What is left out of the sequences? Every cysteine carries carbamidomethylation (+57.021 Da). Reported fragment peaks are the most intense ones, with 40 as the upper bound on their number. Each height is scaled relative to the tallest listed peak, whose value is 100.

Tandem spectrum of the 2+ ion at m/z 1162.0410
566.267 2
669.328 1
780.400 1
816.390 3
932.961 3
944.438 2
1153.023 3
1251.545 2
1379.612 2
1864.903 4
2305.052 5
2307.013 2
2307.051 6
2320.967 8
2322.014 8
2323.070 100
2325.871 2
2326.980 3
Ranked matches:
1. NQTDPLFQGAGANNDITNGYGR - highly likely, 90%
Modifications: none | Calculated monoisotopic mass: 2322.0625 Da | Precursor mass error: +2.1 ppm | Explained intensity: 77% | Bond coverage: 6 of 21 | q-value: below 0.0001 | Protein: Cell surface protein SprA (sprA, A0A3M7TB84) | Order taken from the database: N1-D4, P5-L6, G9-D15, I16-T17, N18-R22
Assigned peaks:
566.267 2 y5
669.328 1 b6
780.400 1 y7
816.390 3 b7
932.961 3 y18 2+
944.438 2 b8
1153.023 3 prec-H2O 2+
1251.545 2 none
1379.612 2 y14
1864.903 4 y18
2305.052 5 none
2307.013 2 none
2307.051 6 none
2320.967 8 none
2322.014 8 none
2323.070 100 prec
2325.871 2 none
2326.980 3 none

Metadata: The sample was sourced from Chryseobacterium nematophagum. Experimental condition: material: culture supernatant (secreted proteins); genotype: wild type; time: overnight culture; extract: TCA precipitation. Proteins were proteolysed with trypsin. The instrument in this experiment was timsTOF HT.